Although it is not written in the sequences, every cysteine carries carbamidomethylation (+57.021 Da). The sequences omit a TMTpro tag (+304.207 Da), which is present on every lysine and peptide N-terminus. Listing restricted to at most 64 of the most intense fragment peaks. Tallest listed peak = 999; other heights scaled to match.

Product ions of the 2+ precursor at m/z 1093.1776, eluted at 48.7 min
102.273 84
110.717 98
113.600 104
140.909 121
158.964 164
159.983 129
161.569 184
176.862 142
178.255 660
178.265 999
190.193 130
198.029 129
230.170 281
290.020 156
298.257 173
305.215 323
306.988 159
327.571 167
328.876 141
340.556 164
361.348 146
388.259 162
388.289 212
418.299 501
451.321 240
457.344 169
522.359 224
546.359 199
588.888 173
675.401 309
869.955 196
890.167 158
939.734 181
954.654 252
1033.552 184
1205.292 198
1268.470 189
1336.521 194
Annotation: 451.32 y1 +K; 522.36 y2 +A; 954.65 y3 +K; 418.30 b1 +I; 546.36 b2 +Q; 675.40 b3 +E; 1033.55 b7; 305.22 intact tag
Best hit: IQEAGTEVVKAK (prob. 0.99)
Elemental formula: C79[13C]21H172N18[15N]6O28 | Theoretical neutral mass: 2184.3300 Da | Matched intensity: 27% | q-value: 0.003 | Source protein: Malate dehydrogenase, mitochondrial (Mdh2, P08249) | Position in protein: 230-241 | Protein's organism: Mus musculus | Measured neutral mass: 2184.341 Da | Order not shown by the fragments: A4-E7

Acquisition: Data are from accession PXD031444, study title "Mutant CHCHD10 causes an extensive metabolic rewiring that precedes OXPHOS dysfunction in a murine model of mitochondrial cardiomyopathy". Organism(s): Mus musculus. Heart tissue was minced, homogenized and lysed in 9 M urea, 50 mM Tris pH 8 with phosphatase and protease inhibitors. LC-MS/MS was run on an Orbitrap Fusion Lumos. Sample details: material: heart. Digested with trypsin. The measurements used Orbitrap Fusion Lumos as the mass spectrometer and HCD for fragmentation.